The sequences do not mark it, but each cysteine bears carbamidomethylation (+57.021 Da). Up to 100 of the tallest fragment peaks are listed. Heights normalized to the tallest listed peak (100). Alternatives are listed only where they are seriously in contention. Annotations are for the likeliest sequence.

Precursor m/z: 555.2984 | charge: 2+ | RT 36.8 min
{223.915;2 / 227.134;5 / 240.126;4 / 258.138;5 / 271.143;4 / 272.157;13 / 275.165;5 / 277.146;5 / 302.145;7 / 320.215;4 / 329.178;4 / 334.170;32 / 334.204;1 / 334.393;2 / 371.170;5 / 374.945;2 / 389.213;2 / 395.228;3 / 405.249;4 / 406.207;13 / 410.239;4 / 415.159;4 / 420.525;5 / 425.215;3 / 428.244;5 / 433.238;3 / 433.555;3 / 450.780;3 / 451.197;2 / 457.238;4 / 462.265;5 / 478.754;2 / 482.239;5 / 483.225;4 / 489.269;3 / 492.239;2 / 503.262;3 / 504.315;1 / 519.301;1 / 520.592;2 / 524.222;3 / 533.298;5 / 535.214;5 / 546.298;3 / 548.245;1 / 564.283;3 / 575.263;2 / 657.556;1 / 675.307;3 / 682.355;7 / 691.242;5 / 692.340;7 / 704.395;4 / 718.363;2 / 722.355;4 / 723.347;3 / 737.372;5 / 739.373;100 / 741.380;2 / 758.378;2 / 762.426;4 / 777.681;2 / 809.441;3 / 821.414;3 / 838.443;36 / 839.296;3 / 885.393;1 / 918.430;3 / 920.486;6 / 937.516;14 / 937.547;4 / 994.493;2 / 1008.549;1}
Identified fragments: 739.373 (y(6)) | 838.443 (y(7)) | 937.516 (y(8)) | 406.207 (y(3)) | 272.157 (b(3)) | 682.355 (y(5)) | 920.486 (y(8)-NH3) | 428.244 (b(5)) | 275.165 (y(2)) | 704.395 (b(7)) | 722.355 (y(6)-NH3) | 410.239 (b(5)-H2O) | 433.238 (int(VGYL)) | 546.298 (precursor-H2O²⁺) | 821.414 (y(7)-NH3) | 519.301 (y(4)) | 1008.549 (y(9))
Best match: TAVVGYLMQK
Estimated confidence: 99%
Mods: none
Formula: C50H84N12O14S
Calculated mass: 1108.5951 Da
Explained intensity: 52%
Bonds covered: 8 of 9
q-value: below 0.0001
Residues whose order the peaks leave open: Q9-K10

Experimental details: The proteins had been digested by trypsin.